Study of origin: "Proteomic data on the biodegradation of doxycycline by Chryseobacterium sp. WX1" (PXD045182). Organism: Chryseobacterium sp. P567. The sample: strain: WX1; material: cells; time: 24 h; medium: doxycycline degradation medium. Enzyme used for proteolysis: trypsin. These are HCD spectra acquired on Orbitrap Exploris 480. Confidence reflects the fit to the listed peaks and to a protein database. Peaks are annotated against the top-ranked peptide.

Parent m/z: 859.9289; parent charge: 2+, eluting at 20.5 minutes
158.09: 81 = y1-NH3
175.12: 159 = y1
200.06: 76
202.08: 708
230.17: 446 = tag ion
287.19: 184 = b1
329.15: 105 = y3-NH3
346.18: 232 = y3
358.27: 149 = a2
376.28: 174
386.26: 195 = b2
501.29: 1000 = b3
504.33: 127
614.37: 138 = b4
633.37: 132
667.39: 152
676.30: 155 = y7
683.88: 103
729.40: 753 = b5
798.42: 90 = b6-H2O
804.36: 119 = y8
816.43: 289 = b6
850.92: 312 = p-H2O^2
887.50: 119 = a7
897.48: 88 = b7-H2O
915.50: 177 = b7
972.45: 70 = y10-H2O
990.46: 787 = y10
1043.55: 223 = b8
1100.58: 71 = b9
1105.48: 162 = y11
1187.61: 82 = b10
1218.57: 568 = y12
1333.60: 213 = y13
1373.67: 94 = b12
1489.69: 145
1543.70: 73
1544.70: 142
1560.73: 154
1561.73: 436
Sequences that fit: {"[+229.1629]-GVDIN[+0.9840]SVQGSGENGR": 0.99}
Mass error: -0.1 ppm
Intensity explained: 74%
From protein: Dihydrolipoamide acetyltransferase component of pyruvate dehydrogenase complex (EU348_21620, A0A411DTF4)
Residues: 258-272
Order taken from the database: G11-E12, N13-G14